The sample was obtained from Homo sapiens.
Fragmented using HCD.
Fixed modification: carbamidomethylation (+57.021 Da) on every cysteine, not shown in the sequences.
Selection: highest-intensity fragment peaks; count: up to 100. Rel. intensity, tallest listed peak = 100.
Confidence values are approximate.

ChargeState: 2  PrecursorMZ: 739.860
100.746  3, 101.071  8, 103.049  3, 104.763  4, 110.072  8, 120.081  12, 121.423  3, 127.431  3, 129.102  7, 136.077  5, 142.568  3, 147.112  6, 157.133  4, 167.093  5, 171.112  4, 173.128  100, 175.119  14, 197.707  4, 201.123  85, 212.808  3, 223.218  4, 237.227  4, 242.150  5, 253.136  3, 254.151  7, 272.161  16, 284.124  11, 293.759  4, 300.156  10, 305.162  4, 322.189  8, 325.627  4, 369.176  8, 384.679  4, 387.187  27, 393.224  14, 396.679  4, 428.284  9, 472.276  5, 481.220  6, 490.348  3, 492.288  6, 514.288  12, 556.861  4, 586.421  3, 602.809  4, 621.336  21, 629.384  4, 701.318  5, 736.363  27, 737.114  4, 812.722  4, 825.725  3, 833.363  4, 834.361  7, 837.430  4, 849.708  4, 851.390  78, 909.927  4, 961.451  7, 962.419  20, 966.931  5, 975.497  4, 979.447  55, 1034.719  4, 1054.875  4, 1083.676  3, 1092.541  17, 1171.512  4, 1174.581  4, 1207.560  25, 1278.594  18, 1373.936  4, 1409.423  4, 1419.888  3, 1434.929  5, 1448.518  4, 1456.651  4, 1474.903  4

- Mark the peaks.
  m/z 101.07: imm. Q
m/z 120.08: imm. F
m/z 171.11: internal-VA
m/z 173.13: a2
m/z 175.12: y1
m/z 201.12: b2
m/z 242.15: internal-LQ
m/z 254.15: b3-H2O
m/z 272.16: b3
m/z 300.16: internal-LAD
m/z 305.16: y2-NH3
m/z 322.19: y2
m/z 369.18: b4-H2O
m/z 387.19: b4
m/z 393.22: y3
m/z 481.22: y8-H2O++
m/z 492.29: y4
m/z 621.34: y5
m/z 736.36: y6
m/z 834.36: y7-NH3
m/z 851.39: y7
m/z 962.42: y8-NH3
m/z 979.45: y8
m/z 1092.54: y9
m/z 1207.56: y10
m/z 1278.59: y11

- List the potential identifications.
  SLADLQN(deam)DEVAFR
Confidence in the match: 0.99
Competing matches: none

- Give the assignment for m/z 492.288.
  Assignment for m/z 492.288: y4, i.e. the last 4 residues (VAFR), charge 1+.

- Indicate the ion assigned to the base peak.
  The signal at m/z 173.128 is annotated a2: the first 2 residues (SL), charge 1+, minus CO.

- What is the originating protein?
  Small ribosomal subunit protein eS1 (RPS3A, P61247), residues 70 to 82.

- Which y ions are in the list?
  y1, y2, y3, y4, y5, y6, y7, y8, y9, y10 and y11.